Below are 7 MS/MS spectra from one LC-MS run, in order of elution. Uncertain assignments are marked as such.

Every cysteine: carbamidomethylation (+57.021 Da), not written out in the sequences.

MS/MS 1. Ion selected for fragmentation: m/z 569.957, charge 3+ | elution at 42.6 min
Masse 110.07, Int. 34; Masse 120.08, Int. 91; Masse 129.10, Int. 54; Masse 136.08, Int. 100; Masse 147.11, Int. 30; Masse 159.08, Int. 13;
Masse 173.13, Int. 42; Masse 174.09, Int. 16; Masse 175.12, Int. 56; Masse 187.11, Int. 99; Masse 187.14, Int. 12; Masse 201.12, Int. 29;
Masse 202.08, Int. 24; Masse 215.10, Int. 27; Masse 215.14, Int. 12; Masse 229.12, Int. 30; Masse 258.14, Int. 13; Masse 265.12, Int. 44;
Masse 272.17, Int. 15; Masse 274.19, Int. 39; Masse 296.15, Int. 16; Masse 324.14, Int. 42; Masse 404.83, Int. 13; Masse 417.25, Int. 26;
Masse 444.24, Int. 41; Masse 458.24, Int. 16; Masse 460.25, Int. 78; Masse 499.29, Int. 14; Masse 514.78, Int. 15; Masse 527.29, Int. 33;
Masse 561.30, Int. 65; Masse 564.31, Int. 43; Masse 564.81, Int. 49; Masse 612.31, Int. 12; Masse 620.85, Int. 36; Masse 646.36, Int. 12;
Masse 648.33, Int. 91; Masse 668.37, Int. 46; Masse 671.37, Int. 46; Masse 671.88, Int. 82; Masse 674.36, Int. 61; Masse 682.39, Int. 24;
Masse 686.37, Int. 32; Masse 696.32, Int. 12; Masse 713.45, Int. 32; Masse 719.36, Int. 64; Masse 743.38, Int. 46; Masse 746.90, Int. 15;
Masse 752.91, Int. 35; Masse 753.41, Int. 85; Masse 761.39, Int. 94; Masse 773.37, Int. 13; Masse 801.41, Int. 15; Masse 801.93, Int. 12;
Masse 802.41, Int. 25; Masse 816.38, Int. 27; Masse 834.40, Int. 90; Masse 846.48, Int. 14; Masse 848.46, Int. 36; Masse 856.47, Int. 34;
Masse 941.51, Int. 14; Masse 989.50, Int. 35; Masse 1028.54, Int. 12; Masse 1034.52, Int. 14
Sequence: ERQLFSIDASTGEVR
Confidence in the match: 99%
Modifications: none
Monoisotopic mass: 1706.8588 Da
Source protein: Protocadherin alpha-C2 (PCDHAC2, Q9Y5I4)
Residues: 304-318
Marked peaks: 120.08 is Imm-F, 175.12 is y1, 274.19 is y2, 460.25 is y4, 527.29 is b4, 561.30 is y5, 646.36 is a5, 648.33 is y6, 674.36 is b5, 719.36 is y7, 743.38 is b6-H2O, 761.39 is b6, 816.38 is y8-H2O, 834.40 is y8, 856.47 is b7-H2O, 989.50 is b8, 1034.52 is y10

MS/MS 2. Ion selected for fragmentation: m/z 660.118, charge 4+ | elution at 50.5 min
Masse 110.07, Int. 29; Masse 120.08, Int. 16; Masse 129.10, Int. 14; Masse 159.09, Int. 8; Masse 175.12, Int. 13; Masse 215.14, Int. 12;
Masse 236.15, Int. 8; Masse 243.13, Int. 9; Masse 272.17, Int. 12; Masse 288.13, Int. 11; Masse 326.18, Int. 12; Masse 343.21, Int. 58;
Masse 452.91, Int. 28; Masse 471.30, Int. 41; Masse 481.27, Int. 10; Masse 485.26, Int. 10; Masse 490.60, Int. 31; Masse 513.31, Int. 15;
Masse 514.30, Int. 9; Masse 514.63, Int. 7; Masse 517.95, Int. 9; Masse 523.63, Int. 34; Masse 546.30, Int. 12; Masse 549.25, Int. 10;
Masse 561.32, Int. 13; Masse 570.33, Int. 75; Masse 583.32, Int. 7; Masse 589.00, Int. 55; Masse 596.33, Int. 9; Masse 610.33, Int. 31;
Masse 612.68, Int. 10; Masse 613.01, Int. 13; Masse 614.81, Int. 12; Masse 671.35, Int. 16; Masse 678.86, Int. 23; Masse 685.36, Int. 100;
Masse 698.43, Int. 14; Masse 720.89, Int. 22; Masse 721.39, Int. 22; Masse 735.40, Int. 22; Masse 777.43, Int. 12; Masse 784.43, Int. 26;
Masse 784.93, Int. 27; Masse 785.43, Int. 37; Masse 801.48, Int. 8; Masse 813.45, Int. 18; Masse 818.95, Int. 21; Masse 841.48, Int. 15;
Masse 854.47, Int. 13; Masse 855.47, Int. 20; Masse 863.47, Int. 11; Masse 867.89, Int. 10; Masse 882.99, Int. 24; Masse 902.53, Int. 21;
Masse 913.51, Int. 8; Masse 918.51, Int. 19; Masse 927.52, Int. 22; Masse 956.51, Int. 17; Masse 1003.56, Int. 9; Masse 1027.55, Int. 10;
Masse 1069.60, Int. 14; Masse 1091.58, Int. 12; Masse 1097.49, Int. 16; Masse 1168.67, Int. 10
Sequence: KGLDREQAALHHLVLTAVDGGIPAR
Confidence in the match: 99%
Modifications: none
Monoisotopic mass: 2636.4511 Da
Source protein: Protocadherin alpha-C2 (PCDHAC2, Q9Y5I4)
Residues: 213-237
Marked peaks: 110.07 is Imm-H, 175.12 is y1, 215.14 is LT internal, 326.18 is y3-NH3, 343.21 is y3, 452.91 is b12³⁺, 485.26 is b9²⁺, 490.60 is b13³⁺, 513.31 is y5, 523.63 is b14³⁺, 561.32 is b15³⁺, 570.33 is b5, 610.33 is b11²⁺, 678.86 is b12²⁺, 685.36 is y7, 735.40 is b13²⁺, 784.43 is y8, 784.93 is b14²⁺, 785.43 is b14²⁺ isotope, 841.48 is b15²⁺, 855.47 is y9, 882.99 is b16-H2O²⁺, 918.51 is b17-H2O²⁺, 927.52 is b17²⁺, 956.51 is y10, 1069.60 is y11, 1091.58 is b21²⁺, 1168.67 is y12

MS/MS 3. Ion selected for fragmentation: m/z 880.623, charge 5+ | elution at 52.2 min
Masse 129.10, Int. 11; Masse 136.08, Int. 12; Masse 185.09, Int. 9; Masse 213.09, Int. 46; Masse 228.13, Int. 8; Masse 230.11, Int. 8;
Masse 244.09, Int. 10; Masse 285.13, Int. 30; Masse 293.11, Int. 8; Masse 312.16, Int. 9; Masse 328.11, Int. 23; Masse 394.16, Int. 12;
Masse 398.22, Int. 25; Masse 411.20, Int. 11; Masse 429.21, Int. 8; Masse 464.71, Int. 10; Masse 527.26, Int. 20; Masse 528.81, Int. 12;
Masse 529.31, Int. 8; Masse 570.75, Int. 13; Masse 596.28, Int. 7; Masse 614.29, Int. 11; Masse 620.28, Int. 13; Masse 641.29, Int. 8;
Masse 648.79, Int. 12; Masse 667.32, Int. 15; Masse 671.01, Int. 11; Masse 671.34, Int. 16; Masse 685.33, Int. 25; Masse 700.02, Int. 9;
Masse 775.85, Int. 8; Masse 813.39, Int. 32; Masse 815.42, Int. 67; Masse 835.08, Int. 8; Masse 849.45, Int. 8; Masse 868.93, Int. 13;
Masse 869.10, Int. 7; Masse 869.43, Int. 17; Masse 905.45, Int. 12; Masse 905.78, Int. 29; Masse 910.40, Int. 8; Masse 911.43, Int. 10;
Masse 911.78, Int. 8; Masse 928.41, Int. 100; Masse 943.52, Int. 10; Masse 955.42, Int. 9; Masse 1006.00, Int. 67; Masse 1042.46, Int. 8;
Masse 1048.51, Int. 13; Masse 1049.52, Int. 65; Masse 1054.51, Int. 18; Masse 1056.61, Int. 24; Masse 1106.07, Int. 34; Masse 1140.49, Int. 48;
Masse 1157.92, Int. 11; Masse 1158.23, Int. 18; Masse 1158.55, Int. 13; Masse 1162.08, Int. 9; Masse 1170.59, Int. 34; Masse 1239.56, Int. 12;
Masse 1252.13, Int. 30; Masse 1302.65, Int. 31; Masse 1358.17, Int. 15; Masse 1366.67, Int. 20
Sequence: FHIESAQDPDVGANSVQTYELSPSEHFELDLKPLQENSK
Confidence in the match: 99%
Modifications: none
Monoisotopic mass: 4398.0928 Da
Source protein: Protocadherin alpha-C2 (PCDHAC2, Q9Y5I4)
Residues: 167-205
Marked peaks: 129.10 is y1-H2O, 136.08 is Imm-Y, 185.09 is SP internal, 213.09 is DP internal, 228.13 is VQ internal, 230.11 is y4-H2O²⁺, 244.09 is QD internal, 285.13 is b2, 293.11 is YE internal, 328.11 is DPD internal, 398.22 is b3, 429.21 is NSVQ internal, 464.71 is b8²⁺, 527.26 is b4, 528.81 is y9²⁺, 570.75 is b10²⁺, 596.28 is b5-H2O, 614.29 is b5, 620.28 is b11²⁺, 648.79 is b12²⁺, 667.32 is b6-H2O, 671.01 is y17³⁺, 671.34 is y17³⁺ isotope, 685.33 is b6, 700.02 is y18³⁺, 775.85 is b15-H2O²⁺, 813.39 is b7, 815.42 is y7, 835.08 is y21³⁺, 849.45 is y14²⁺, 905.45 is y15-NH3²⁺, 910.40 is b8-H2O, 928.41 is b8, 943.52 is y8, 1006.00 is y17²⁺, 1049.52 is y18²⁺, 1056.61 is y9, 1106.07 is y19²⁺, 1140.49 is b10, 1162.08 is y20-NH3²⁺, 1170.59 is y20²⁺, 1239.56 is b11, 1252.13 is y21²⁺, 1302.65 is y22²⁺, 1358.17 is y23-NH3²⁺, 1366.67 is y23²⁺

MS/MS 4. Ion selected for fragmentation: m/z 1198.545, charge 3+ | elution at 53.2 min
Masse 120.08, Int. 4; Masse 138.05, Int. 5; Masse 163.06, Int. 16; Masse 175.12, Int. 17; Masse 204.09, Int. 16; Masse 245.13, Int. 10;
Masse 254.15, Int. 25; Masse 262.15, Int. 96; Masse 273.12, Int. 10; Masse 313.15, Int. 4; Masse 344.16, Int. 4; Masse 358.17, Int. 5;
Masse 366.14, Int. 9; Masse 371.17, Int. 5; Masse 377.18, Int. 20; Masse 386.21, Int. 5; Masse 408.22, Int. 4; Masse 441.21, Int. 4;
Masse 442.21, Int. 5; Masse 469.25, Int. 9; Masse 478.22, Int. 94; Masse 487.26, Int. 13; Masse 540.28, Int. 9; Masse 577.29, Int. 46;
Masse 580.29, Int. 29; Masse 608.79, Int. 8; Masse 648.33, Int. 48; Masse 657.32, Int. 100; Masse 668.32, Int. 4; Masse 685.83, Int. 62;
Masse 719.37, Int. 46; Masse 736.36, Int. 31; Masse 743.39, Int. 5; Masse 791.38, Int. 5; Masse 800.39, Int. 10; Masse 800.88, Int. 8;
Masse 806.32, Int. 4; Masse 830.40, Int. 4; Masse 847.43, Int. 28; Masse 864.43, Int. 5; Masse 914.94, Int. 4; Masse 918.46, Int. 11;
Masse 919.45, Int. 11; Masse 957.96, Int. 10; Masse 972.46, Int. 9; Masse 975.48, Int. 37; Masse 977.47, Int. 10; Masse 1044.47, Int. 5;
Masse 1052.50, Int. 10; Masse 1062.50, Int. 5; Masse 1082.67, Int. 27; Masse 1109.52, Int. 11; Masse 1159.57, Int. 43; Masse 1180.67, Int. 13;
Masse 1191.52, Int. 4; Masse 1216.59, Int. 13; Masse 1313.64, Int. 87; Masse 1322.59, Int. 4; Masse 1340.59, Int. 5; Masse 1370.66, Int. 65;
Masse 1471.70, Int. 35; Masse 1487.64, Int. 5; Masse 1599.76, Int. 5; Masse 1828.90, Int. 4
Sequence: (ac)-ACLTAGSGSDTFMFYNTGAQTGPGPSGAQAAVTDSR
Confidence in the match: 90%
Modifications: acetylation on the N-terminus
Monoisotopic mass: 3592.5835 Da
Source protein: Protocadherin alpha-C2 (PCDHAC2, Q9Y5I4)
Residues: 795-830
Marked peaks: 120.08 is Imm-F, 175.12 is y1, 262.15 is y2, 313.15 is TGPG internal, 344.16 is NTGA internal, 358.17 is TGAQ internal, 377.18 is y3, 441.21 is PSGAQ internal, 478.22 is y4, 577.29 is y5, 580.29 is y12²⁺, 608.79 is y13²⁺, 648.33 is y6, 657.32 is y14²⁺, 685.83 is y15²⁺, 719.37 is y7, 736.36 is y16²⁺, 791.38 is y17-H2O²⁺, 800.39 is y17²⁺, 830.40 is y8-NH3, 847.43 is y8, 864.43 is y19²⁺, 914.94 is y20²⁺, 918.46 is y9, 975.48 is y10, 1159.57 is y12, 1216.59 is y13, 1313.64 is y14, 1370.66 is y15, 1471.70 is y16, 1599.76 is y17

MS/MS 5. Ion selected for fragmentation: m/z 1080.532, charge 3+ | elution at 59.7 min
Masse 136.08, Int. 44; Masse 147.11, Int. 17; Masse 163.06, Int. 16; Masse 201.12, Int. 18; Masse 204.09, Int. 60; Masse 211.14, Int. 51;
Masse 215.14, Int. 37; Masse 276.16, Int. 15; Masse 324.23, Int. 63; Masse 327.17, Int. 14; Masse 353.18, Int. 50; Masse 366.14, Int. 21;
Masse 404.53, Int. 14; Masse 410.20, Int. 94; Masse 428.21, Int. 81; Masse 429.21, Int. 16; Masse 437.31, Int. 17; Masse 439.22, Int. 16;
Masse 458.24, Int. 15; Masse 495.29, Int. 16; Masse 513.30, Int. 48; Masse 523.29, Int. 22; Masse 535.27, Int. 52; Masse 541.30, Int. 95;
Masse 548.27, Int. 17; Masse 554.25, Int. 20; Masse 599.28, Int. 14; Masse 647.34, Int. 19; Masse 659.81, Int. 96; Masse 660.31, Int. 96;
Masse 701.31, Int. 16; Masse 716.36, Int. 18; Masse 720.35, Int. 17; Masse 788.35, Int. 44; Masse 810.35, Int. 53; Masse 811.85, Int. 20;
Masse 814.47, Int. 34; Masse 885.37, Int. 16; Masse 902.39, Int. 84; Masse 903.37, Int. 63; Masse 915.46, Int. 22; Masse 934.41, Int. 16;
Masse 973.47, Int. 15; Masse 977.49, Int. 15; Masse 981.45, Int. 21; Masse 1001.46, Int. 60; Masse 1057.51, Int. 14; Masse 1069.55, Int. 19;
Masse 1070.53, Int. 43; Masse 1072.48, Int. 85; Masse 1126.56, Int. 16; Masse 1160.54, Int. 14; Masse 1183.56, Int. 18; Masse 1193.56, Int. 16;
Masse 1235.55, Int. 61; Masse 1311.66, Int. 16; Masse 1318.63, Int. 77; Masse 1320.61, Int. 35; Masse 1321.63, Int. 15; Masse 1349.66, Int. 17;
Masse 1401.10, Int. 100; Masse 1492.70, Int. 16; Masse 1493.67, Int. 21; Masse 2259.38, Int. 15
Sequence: EIQGLPVTSYVSINSASGSLYAVNSFDYEK via the M+1 peak
Confidence in the match: 90%
Modifications: none
Monoisotopic mass: 3237.5718 Da
Source protein: Protocadherin alpha-C2 (PCDHAC2, Q9Y5I4)
Residues: 512-541
Marked peaks: 136.08 is Imm-Y, 147.11 is y1, 201.12 is VT internal, 211.14 is LP internal, 215.14 is a2, 276.16 is y2, 353.18 is b3-H2O, 410.20 is b4-H2O, 428.21 is b4, 439.22 is y3, 513.30 is a5, 523.29 is b5-H2O, 541.30 is b5, 548.27 is PVTSY internal, 554.25 is y4, 647.34 is PVTSYV internal, 701.31 is y5, 788.35 is y6, 885.37 is y7-NH3, 902.39 is y7, 1001.46 is y8, 1070.53 is b10-H2O, 1072.48 is y9, 1235.55 is y10, 1349.66 is y25²⁺, 1492.70 is y13

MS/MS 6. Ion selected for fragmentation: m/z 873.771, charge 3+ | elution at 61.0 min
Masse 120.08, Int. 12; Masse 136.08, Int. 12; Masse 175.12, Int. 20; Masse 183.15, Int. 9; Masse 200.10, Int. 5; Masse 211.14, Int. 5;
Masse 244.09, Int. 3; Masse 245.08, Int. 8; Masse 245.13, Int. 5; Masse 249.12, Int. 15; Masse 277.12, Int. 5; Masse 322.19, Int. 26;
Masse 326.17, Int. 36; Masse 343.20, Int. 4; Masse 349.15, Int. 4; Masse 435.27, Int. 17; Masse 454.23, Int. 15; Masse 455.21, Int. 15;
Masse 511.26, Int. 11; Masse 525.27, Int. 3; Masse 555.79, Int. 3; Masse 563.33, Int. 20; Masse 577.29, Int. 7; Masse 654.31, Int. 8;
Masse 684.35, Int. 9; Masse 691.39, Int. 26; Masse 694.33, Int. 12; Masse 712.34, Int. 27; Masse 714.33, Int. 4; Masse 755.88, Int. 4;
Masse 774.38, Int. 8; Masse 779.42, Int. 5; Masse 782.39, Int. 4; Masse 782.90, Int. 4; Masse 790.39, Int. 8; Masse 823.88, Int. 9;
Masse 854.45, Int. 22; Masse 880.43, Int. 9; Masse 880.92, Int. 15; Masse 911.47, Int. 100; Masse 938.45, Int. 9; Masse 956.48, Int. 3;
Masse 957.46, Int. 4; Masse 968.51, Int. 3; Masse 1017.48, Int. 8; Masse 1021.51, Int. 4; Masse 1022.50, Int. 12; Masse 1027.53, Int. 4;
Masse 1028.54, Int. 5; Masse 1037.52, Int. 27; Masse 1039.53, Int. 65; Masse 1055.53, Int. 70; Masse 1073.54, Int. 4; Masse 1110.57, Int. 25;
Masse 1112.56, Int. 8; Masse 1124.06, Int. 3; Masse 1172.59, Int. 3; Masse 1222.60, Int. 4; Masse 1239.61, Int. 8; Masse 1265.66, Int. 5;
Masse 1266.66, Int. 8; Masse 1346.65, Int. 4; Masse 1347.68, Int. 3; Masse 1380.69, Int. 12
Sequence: EFANIHPFVPLDQAQGYQQLFR via the M+1 peak
Confidence in the match: 50%
Close rivals: EFANIHPFVPLDQ(deam)AQGYQQLFR, probability 40%
Either deamidation, or the instrument picked a heavier isotope.
Source protein: Glycine dehydrogenase (decarboxylating), mitochondrial (GLDC, P23378)
Residues: 575-596
Marked peaks under the best match: 120.08 is Imm-F, 136.08 is Imm-Y, 175.12 is y1, 183.15 is PL-CO internal, 200.10 is QA internal, 211.14 is PL internal, 244.09 is DQ internal, 245.13 is PF internal, 249.12 is a2, 277.12 is b2, 322.19 is y2, 326.17 is PLD internal, 349.15 is QGY internal, 435.27 is y3, 454.23 is PLDQ internal, 525.27 is PLDQA internal, 555.79 is y9²⁺, 563.33 is y4, 684.35 is a6, 691.39 is y5, 694.33 is b6-H2O, 712.34 is b6, 782.39 is y13²⁺, 790.39 is b14²⁺, 854.45 is y6, 911.47 is y7, 938.45 is b8-H2O, 1022.50 is y8-NH3, 1027.53 is a9, 1028.54 is a9 isotope, 1037.52 is b9-H2O, 1039.53 is y8, 1055.53 is b9, 1110.57 is y9, 1222.60 is b21²⁺, 1265.66 is b11, 1266.66 is b11 isotope, 1380.69 is b12

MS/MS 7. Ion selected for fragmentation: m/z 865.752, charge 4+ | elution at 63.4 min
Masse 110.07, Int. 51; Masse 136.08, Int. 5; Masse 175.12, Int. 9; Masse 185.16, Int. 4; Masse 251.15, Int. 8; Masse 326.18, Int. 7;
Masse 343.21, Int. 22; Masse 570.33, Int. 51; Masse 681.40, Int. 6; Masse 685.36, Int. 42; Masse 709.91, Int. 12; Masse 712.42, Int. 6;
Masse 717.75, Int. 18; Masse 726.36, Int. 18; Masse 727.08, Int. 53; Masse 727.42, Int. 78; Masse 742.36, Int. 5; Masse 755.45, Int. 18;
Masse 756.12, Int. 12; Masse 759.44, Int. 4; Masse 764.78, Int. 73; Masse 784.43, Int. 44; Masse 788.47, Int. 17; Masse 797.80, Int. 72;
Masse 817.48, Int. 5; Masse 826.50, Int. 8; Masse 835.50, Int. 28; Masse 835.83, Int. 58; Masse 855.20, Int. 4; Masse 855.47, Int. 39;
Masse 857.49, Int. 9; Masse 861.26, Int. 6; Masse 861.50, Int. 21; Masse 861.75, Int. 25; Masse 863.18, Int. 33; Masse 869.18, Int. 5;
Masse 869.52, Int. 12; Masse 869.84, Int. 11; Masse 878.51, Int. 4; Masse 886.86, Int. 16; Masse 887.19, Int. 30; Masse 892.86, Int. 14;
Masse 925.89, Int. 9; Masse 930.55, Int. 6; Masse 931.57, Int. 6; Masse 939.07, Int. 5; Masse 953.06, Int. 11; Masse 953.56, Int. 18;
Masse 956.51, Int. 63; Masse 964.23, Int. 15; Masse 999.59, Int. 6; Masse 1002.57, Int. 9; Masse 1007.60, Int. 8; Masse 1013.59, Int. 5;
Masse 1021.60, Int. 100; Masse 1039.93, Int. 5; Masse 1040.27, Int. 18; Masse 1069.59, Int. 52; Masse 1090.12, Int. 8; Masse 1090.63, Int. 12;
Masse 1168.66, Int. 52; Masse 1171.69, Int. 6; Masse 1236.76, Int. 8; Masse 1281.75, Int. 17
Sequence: VLELVLRKGLDREQAALHHLVLTAVDGGIPAR
Confidence in the match: 90%
Modifications: none
Monoisotopic mass: 3458.9838 Da
Source protein: Protocadherin alpha-C2 (PCDHAC2, Q9Y5I4)
Residues: 206-237
Marked peaks: 110.07 is Imm-H, 175.12 is y1, 185.16 is a2, 251.15 is LH internal, 326.18 is y3-NH3, 343.21 is y3, 570.33 is y6, 681.40 is b18³⁺, 685.36 is y7, 709.91 is y14²⁺, 727.08 is b19³⁺, 727.42 is b19³⁺ isotope, 764.78 is b20³⁺, 784.43 is y8, 797.80 is b21³⁺, 835.50 is b22³⁺, 835.83 is b22³⁺ isotope, 855.47 is y9, 861.26 is parent-H2O⁴⁺, 861.50 is parent-NH3⁴⁺, 861.75 is parent-NH3⁴⁺ isotope, 869.18 is b23³⁺, 869.52 is b23³⁺ isotope, 892.86 is b24³⁺, 925.89 is b25³⁺, 953.06 is b17²⁺, 953.56 is b17²⁺ isotope, 956.51 is y10, 964.23 is b26³⁺, 1002.57 is y28³⁺, 1021.60 is b18²⁺, 1039.93 is b29³⁺, 1040.27 is y29³⁺, 1069.59 is y11, 1090.12 is b19²⁺, 1090.63 is b19²⁺ isotope, 1168.66 is y12, 1236.76 is b11, 1281.75 is y13

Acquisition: Sampled organism(s): Homo sapiens. Enzymatic digestion was performed using trypsin. The spectra were recorded with HCD fragmentation.